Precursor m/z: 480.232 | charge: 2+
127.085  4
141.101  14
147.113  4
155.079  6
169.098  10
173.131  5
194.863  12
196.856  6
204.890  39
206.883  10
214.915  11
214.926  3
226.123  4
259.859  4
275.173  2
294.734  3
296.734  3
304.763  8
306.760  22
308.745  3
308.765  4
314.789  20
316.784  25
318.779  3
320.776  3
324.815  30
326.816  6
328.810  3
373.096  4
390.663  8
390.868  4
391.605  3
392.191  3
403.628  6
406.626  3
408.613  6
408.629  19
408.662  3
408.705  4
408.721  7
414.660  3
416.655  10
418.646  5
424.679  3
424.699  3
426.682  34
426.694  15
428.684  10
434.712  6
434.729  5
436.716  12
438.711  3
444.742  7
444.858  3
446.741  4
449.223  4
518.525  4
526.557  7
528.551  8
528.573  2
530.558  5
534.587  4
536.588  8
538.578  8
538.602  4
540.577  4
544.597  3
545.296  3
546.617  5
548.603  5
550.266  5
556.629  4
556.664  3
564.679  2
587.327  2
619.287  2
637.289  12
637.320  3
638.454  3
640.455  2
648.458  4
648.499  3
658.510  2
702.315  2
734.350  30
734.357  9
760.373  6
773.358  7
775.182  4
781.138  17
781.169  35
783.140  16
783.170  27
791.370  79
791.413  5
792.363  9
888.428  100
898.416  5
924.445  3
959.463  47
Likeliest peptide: APGPSTC(pam)QK [probable, 90%]
PTMs: propionamide on C7
Molecular formula: C39H66N12O14S
Calculated monoisotopic mass: 958.4542 Da
Intensity explained: 32%
Bonds covered: 8 of 8
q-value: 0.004
Observed mass: 958.449 Da
Annotation: 147.113 [y1 +K]; 275.173 [y2 +Q]; 449.223 [y3 +C(pam)]; 550.266 [y4 +T]; 637.289 [y5 +S]; 734.350 [y6 +P]; 791.370 [y7 +G]; 888.428 [y8 +P]; 169.098 [b2 +AP]; 619.287 [y5-H2O]; 773.358 [y7-H2O]; 392.191 [b5-H2O]; 141.101 [a2]; 959.463 [precursor]

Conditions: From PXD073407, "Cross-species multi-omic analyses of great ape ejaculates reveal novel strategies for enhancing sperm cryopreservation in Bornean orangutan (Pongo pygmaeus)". Organisms in this study: Pan troglodytes and Pongo pygmaeus. Experimental condition: material: sperm cells. Enzymatic digestion was performed using trypsin. These spectra were measured on Orbitrap Fusion.